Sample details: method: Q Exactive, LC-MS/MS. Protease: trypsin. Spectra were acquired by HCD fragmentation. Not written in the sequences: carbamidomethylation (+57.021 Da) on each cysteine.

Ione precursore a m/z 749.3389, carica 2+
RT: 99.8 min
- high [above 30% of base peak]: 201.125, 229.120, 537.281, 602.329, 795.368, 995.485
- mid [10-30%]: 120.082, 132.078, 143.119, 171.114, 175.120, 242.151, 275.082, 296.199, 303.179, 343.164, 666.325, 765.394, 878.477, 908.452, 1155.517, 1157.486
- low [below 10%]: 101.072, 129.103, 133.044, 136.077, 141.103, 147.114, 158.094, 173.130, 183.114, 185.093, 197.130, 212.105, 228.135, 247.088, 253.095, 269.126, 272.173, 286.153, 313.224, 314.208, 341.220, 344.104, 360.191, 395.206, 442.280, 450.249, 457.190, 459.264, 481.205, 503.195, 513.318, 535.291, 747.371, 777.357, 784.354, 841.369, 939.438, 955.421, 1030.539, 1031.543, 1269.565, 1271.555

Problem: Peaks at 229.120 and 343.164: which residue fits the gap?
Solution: The gap is 114.044, which matches asparagine (N), residue mass 114.043.

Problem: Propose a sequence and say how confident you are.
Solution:
  N[+0.9840]INCSIEESFQR (confidence 0.98)

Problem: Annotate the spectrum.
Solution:
y1 +R	175.120
y2 +Q	303.179
y3 +F	450.249
y4 +S	537.281
y5 +E	666.325
y6 +E	795.368
y7 +I	908.452
y8 +S	995.485
y9 +C	1155.517
y10 +N	1269.565
b2 +N[+0.9840]I	229.120
b3 +N	343.164
b4 +C	503.195
y1-NH3	158.094
y2-NH3	286.153
y6-H2O	777.357
a2	201.125
int. IN	228.135
int. NC-CO	247.088
int. NC	275.082
imm Q	101.072
imm F	120.082
imm C(cam)	133.044

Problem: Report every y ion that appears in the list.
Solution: y1, y2, y3, y4, y5, y6, y7, y8, y9 and y10.

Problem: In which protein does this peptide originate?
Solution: Hydroxymethylglutaryl-CoA lyase, mitochondrial (HMGCL, P35914), residues 138 to 149.

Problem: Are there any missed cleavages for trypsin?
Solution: Count: 0.

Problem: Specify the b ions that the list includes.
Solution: b2, b3 and b4.